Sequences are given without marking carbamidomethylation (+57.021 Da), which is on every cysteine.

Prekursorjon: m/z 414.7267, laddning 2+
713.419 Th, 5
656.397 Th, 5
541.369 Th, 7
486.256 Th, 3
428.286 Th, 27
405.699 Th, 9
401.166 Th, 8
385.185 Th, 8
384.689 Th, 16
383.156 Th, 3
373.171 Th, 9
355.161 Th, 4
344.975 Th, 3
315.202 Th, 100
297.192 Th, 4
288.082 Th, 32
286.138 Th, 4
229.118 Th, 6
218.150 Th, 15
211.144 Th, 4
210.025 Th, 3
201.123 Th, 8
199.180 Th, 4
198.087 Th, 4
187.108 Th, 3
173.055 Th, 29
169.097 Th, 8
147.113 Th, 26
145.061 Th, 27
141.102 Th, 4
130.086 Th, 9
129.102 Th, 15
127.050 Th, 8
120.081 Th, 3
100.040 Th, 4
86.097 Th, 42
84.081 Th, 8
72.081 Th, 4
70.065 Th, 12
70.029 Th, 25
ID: N(deam)GDLLPAK
Probability: 99%
Mods: deamidation on N1 | Chemical formula: C36H61N9O13 | Calculated monoisotopic mass: 827.4389 Da | Explained intensity: 81% | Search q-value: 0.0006 | Source protein: LP03183p (CG32633-RA, D9PTS0) | Taxon: Drosophila melanogaster | Precursor neutral mass: 827.439 Da | Order taken from the database: none
Ion assignments:
713.419 Th, 5 = y7
656.397 Th, 5 = y6
541.369 Th, 7 = y5
486.256 Th, 3 = n/a
428.286 Th, 27 = y4
405.699 Th, 9 = n/a
401.166 Th, 8 = b4
385.185 Th, 8 = n/a
384.689 Th, 16 = n/a
383.156 Th, 3 = b4-H2O
373.171 Th, 9 = a4
355.161 Th, 4 = n/a
344.975 Th, 3 = n/a
315.202 Th, 100 = y3
297.192 Th, 4 = y3-H2O
288.082 Th, 32 = b3
286.138 Th, 4 = internal GDL
229.118 Th, 6 = internal DL
218.150 Th, 15 = y2
211.144 Th, 4 = internal LP
210.025 Th, 3 = n/a
201.123 Th, 8 = y2-NH3
199.180 Th, 4 = n/a
198.087 Th, 4 = n/a
187.108 Th, 3 = n/a
173.055 Th, 29 = b2
169.097 Th, 8 = internal PA
147.113 Th, 26 = y1
145.061 Th, 27 = a2
141.102 Th, 4 = internal PA-CO
130.086 Th, 9 = y1-NH3
129.102 Th, 15 = y1-H2O
127.050 Th, 8 = n/a
120.081 Th, 3 = n/a
100.040 Th, 4 = n/a
86.097 Th, 42 = imm. L/I
84.081 Th, 8 = imm. K-NH3
72.081 Th, 4 = n/a
70.065 Th, 12 = imm. P
70.029 Th, 25 = n/a

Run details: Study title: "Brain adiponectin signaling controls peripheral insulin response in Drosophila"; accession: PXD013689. Source species: Drosophila melanogaster. Sample details: material: whole larvae lysate; extract: anti-Myc immunoprecipitation. Digestion protease: trypsin. Acquisition instrument: Q Exactive.